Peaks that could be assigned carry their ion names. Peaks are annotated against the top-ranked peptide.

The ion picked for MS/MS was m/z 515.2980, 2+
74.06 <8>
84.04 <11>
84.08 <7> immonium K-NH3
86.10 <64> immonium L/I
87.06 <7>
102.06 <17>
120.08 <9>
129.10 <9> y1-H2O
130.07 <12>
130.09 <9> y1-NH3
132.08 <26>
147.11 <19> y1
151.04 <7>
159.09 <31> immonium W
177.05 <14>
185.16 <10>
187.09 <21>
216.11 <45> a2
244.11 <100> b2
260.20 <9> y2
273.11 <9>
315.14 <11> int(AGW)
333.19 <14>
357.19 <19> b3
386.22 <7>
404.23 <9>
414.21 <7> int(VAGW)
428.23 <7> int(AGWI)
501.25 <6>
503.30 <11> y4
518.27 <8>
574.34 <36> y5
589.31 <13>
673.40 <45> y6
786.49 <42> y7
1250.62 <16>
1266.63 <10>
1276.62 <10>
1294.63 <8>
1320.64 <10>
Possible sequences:
* GWLVAGWIK (confidence 99%)
Formula: C52H76N12O10
Precursor error: +0.7 ppm
Matched intensity: 64%
Bonds covered: 6 of 8
Order taken from the database: G1-W2, G6-W7

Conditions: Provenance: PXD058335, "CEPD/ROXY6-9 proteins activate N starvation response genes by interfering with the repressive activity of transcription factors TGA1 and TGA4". Sample organism: Arabidopsis thaliana. Digest: trypsin. Note that the instrument was Q Exactive HF. Charge deconvolution was applied to those fragments whose charge was readable.